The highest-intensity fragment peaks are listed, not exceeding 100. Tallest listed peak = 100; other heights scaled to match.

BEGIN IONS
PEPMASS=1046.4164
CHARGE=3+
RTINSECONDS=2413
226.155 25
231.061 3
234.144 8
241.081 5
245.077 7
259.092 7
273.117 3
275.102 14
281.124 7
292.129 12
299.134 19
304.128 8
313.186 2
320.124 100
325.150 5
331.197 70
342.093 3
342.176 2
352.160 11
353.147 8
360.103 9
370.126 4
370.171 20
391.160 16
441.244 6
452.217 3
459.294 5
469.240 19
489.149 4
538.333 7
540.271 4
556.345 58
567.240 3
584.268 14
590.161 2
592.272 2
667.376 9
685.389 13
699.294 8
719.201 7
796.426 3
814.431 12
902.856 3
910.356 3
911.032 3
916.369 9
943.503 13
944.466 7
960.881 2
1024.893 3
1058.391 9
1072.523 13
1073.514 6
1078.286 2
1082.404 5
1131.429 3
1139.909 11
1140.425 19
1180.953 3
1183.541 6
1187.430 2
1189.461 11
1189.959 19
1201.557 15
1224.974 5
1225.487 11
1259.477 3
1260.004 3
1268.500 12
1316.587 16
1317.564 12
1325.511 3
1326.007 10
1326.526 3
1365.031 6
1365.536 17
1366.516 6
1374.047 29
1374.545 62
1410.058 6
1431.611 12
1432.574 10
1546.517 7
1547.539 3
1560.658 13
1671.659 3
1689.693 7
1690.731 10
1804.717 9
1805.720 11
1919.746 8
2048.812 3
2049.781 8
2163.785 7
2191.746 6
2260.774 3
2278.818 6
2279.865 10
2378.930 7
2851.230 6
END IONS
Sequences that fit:
- DGFAPNSAVDDEDDEEDDEEEEEPKPSK 0.99
Elemental formula: C127H185N31O62; Calculated mass: 3136.2276 Da; Share of listed intensity explained: 74%; Bonds covered: 23 of 27; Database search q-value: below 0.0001; Stretches of unproven order: D1-F3, S27-K28
Assigned peaks: int. PK (226.16); int. DD (231.06); y2 (234.14); int. EE-H2O (241.08); int. DE (245.08); int. EE (259.09); int. NSA (273.12); int. PNS-H2O (281.12); a3 (292.13); int. PNS (299.13); y3-H2O (313.19); b3 (320.12); y3 (331.20); int. DDE-H2O (342.09); int. DDE (360.10); int. APNS (370.17); b4 (391.16); y4 (459.29); int. PNSAV (469.24); int. EDDE (489.15); y5-H2O (538.33); y5 (556.35); int. PNSAVD (584.27); y10-H2O++ (592.27); y6-H2O (667.38); y6 (685.39); y7-H2O (796.43); y7 (814.43); y15++ (902.86); y17++ (1024.89); y9 (1072.52); y18++ (1082.40); y19-NH3++ (1131.43); y19++ (1139.91); y20-NH3++ (1180.95); y10-H2O (1183.54); y20++ (1189.46); y20++ isotope (1189.96); y10 (1201.56); y21++ (1224.97); y22-H2O++ (1259.48); y22-NH3++ (1260.00); y22++ (1268.50); y11 (1316.59); y23++ (1325.51); y24-H2O++ (1365.03); y24-NH3++ (1365.54); y24++ (1374.05); y24++ isotope (1374.55); y12 (1431.61); y13 (1560.66); y14-H2O (1671.66); y14 (1689.69); y15 (1804.72); y15 isotope (1805.72); y16 (1919.75); y17 (2048.81); y18 (2163.79); y19 (2278.82)

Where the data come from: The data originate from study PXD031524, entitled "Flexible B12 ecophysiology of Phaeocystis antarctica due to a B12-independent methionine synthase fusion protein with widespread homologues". The sample under study is from Phaeocystis antarctica. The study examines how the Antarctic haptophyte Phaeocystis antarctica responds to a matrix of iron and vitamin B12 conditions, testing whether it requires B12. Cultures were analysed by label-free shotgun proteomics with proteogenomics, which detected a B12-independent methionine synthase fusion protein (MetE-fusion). Enzymatic digestion was performed using trypsin. Spectrometer: Q Exactive.